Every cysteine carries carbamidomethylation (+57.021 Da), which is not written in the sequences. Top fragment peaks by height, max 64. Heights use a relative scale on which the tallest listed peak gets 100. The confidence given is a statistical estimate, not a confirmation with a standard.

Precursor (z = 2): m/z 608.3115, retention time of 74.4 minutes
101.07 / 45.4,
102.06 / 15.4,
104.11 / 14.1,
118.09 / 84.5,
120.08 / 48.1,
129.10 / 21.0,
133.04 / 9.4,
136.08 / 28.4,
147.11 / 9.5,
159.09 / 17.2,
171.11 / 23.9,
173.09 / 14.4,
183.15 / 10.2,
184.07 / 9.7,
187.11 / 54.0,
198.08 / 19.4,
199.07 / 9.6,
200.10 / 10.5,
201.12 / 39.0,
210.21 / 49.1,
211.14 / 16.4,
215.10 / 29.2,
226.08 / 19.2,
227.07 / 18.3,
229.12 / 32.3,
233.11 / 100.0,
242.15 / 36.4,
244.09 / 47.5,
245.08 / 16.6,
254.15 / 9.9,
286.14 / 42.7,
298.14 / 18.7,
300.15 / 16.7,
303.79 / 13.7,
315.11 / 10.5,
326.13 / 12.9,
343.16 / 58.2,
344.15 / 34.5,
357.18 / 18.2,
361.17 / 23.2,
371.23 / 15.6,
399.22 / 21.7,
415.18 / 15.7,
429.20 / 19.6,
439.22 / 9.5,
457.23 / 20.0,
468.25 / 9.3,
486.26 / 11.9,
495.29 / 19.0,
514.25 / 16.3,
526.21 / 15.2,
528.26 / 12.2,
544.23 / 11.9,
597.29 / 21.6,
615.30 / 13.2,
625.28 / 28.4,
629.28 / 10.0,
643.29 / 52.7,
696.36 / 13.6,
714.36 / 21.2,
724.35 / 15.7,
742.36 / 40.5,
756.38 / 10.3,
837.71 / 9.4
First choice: VEGLEDVIQDV
Posterior probability: 99%
Competing matches: none close
Molecular formula: C52H86N12O21
Calculated mass: 1214.6030 Da
Bond coverage: 9 of 10
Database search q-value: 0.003
From protein: Vitellogenin-1-like isoform X1 (LOC116292966, A0A6P8HU09)
Position in protein: 719-729
Residues whose order the peaks leave open: V1-E2
Interpreted peaks:
* 118.09 = y1
* 233.11 = y2
* 361.17 = y3
* 229.12 = b2
* 286.14 = b3
* 399.22 = b4
* 528.26 = b5
* 643.29 = b6
* 742.36 = b7
* 215.10 = y2-H2O
* 343.16 = y3-H2O
* 344.15 = y3-NH3
* 457.23 = y4-NH3
* 625.28 = b6-H2O
* 724.35 = b7-H2O
* 201.12 = a2
* 371.23 = a4
* 615.30 = a6
* 714.36 = a7
* 171.11 = internal-GL
* 227.07 = internal-ED-H2O
* 242.15 = internal-IQ
* 244.09 = internal-QD
* 245.08 = internal-ED
* 300.15 = internal-EGL
* 357.18 = internal-IQD
* 415.18 = internal-GLED
* 429.20 = internal-EGLE
* 101.07 = imm(Q)
* 102.06 = imm(E)

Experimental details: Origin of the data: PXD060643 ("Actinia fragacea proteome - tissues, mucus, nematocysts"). The biological source of the sample is Actinia fragacea. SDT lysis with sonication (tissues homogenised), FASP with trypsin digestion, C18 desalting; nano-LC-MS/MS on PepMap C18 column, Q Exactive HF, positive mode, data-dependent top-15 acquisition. The sample: extract: SDT buffer protein extract, trypsin digest. The enzyme used for digestion was trypsin. Acquisition details: instrument Q Exactive HF, fragmentation HCD.